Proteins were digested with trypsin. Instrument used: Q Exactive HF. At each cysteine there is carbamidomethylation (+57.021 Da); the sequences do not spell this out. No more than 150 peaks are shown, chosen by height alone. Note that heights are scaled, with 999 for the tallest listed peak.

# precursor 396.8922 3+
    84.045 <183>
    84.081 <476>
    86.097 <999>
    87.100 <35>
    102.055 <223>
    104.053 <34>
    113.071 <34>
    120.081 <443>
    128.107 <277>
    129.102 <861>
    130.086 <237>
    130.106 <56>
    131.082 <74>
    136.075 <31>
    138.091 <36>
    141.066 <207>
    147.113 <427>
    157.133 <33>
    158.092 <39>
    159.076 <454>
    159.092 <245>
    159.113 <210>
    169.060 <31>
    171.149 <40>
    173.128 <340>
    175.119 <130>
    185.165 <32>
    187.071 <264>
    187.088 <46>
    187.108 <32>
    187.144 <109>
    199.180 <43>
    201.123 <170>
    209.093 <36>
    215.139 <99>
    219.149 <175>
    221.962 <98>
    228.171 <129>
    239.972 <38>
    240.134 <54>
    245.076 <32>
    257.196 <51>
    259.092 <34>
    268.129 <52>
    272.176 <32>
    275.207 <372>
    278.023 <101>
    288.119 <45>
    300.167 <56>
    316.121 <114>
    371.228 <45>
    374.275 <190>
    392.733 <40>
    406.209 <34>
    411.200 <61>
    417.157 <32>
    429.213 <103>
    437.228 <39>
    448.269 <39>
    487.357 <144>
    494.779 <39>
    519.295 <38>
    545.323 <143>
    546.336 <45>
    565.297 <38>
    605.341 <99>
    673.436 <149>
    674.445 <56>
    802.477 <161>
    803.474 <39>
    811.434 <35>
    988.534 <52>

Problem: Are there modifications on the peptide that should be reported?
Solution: No, there is none to report.

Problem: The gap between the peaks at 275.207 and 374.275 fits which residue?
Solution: Gap: 99.068 | Match: valine (V) | Residue mass: 99.068

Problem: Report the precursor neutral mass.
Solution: The neutral mass is 1187.655 Da, from (m/z − 1.00728) × 3.

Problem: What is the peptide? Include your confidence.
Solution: VTGEEWLVKK
Est. probability: 0.99

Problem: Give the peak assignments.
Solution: 147.11 y1, 275.21 y2, 374.28 y3, 487.36 y4, 673.44 y5, 802.48 y6, 988.53 y8, 494.78 y8²⁺, 201.12 b2, 129.10 y1-H2O, 130.09 y1-NH3, 257.20 y2-H2O, 392.73 y6-H2O²⁺, 240.13 b3-H2O, 173.13 a2, 288.12 internal TGE, 411.20 internal EWL-H2O, 417.16 internal TGEE, 429.21 internal EWL, 84.05 imm E-H2O, 84.08 imm K-NH3, 86.10 imm L/I, 102.06 imm E, 159.09 imm W, 87.10 imm L/I isotope, 130.11 y1-H2O isotope, 674.45 y5 isotope, 803.47 y6 isotope